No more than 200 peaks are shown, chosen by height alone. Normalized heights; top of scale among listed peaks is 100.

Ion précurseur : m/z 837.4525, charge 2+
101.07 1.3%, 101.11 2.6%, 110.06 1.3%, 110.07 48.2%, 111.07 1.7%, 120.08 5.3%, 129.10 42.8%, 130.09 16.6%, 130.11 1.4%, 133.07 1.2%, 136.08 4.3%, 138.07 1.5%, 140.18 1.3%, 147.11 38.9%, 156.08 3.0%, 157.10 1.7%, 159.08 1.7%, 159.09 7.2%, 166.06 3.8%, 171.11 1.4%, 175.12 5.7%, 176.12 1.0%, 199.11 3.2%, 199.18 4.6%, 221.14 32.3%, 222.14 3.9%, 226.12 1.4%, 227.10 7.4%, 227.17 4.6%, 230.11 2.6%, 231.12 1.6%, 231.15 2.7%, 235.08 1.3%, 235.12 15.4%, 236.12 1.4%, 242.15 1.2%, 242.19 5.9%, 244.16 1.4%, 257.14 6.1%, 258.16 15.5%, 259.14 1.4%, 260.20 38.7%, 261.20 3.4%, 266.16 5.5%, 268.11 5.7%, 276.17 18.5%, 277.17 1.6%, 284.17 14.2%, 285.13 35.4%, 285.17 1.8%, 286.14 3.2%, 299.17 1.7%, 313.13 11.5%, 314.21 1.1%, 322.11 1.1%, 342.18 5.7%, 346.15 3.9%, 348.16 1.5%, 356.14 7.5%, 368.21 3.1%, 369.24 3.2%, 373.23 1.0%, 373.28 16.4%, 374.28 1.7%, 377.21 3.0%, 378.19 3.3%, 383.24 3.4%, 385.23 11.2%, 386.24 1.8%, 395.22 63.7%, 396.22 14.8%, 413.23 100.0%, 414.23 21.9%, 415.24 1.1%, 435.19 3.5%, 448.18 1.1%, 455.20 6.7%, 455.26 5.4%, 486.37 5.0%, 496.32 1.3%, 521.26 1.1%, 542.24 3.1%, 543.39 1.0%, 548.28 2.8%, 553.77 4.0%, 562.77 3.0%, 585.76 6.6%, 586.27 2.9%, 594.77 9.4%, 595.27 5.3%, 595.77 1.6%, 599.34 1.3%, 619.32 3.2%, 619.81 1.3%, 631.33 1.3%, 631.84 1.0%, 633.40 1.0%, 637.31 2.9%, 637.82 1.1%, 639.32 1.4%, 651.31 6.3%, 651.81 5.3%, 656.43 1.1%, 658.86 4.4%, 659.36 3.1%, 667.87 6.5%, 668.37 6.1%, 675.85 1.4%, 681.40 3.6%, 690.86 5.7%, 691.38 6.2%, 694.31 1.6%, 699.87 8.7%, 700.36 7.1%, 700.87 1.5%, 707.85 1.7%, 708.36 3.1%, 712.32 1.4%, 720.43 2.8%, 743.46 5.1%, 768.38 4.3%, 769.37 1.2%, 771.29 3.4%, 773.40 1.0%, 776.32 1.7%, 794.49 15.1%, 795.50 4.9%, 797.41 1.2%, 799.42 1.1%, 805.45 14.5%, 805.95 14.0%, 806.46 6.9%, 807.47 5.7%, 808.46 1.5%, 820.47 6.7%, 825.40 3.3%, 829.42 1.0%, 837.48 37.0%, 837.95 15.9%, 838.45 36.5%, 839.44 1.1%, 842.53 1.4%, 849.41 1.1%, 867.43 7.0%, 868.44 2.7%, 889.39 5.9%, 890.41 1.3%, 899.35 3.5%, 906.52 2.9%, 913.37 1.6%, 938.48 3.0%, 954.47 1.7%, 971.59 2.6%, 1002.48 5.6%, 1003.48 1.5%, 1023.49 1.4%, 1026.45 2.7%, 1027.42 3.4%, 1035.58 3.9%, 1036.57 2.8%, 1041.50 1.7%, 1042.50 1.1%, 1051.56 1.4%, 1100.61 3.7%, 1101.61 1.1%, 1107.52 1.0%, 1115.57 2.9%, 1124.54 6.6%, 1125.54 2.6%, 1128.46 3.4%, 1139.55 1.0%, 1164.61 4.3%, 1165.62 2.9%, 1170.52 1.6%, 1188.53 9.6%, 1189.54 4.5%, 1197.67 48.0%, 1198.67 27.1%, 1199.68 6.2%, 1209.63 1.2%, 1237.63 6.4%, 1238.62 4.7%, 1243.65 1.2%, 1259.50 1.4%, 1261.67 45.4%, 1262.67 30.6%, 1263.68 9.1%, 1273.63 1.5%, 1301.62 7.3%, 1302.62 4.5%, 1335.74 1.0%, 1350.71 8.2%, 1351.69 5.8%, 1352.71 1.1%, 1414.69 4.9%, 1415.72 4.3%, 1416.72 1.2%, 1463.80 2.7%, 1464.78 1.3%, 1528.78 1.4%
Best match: KFHPEEVSSM[+15.9949]ILLK
Confidence in the match: 0.99
Elemental formula: C76H124N18O22S
Bonds covered: 13 of 13
Peak identities: 147.11 -> y1, 260.20 -> y2, 373.28 -> y3, 486.37 -> y4, 633.40 -> y5, 720.43 -> y6, 906.52 -> y8, 1035.58 -> y9, 1164.61 -> y10, 1261.67 -> y11, 699.87 -> y12++, 773.40 -> y13++, 276.17 -> b2, 413.23 -> b3, 639.32 -> b5, 867.43 -> b7, 954.47 -> b8, 1041.50 -> b9, 521.26 -> b9++, 1188.53 -> b10, 594.77 -> b10++, 1301.62 -> b11, 651.31 -> b11++, 1414.69 -> b12, 707.85 -> b12++, 129.10 -> y1-H2O, 130.09 -> y1-NH3, 242.19 -> y2-H2O, 656.43 -> y6-CH4SO, 743.46 -> y7-CH4SO, 842.53 -> y8-CH4SO, 1197.67 -> y11-CH4SO, 1243.65 -> y11-H2O, 667.87 -> y12-CH4SO++, 690.86 -> y12-H2O++, 1528.78 -> y13-NH3, 258.16 -> b2-H2O, 259.14 -> b2-NH3, 395.22 -> b3-H2O, 1023.49 -> b9-H2O, 1124.54 -> b10-CH4SO, 1170.52 -> b10-H2O, 585.76 -> b10-H2O++, 1350.71 -> b12-CH4SO, 101.11 -> a1, 385.23 -> a3, 839.44 -> a7, 1273.63 -> a11, 805.45 -> precursor-CH4SO++, 199.11 -> int PE-CO, 199.18 -> int IL-CO, 227.10 -> int PE, 227.17 -> int IL, 235.08 -> int SM[+15.9949], 235.12 -> int HP, 257.14 -> int FH-CO, 285.13 -> int FH, 322.11 -> int SSM[+15.9949], 348.16 -> int SM[+15.9949]I, 356.14 -> int PEE, 435.19 -> int SSM[+15.9949]I, 542.24 -> int PEEVS, 110.07 -> imm(H), 120.08 -> imm(F), 111.07 -> imm(H) iso1, 130.11 -> y1-H2O iso1, 236.12 -> int HP iso1, 261.20 -> y2 iso1, 277.17 -> b2 iso1, 286.14 -> int FH iso1, 374.28 -> y3 iso1, 386.24 -> a3 iso1, 396.22 -> b3-H2O iso1, 414.23 -> b3 iso1, 415.24 -> b3 iso2, 586.27 -> b10-H2O++ iso1, 595.27 -> b10++ iso1, 595.77 -> b10++ iso2, 651.81 -> b11++ iso1, 668.37 -> y12-CH4SO++ iso1, 805.95 -> precursor-CH4SO++ iso1, 806.46 -> precursor-CH4SO++ iso2, 868.44 -> b7 iso1, 1036.57 -> y9 iso1, 1042.50 -> b9 iso1, 1125.54 -> b10-CH4SO iso1, 1165.62 -> y10 iso1, 1198.67 -> y11-CH4SO iso1, 1199.68 -> y11-CH4SO iso2, 1262.67 -> y11 iso1, 1263.68 -> y11 iso2, 1302.62 -> b11 iso1

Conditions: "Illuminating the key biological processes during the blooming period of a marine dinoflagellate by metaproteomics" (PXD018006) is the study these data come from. Sample organism: Prorocentrum donghaiense. Experimental condition: material: cells (field phytoplankton); setting: coastal sea, dinoflagellate bloom area; extract: tryptic peptides, high-pH reversed-phase fraction. Peptides were produced with trypsin as the protease. Which instrument and fragmentation? Q Exactive HF and HCD.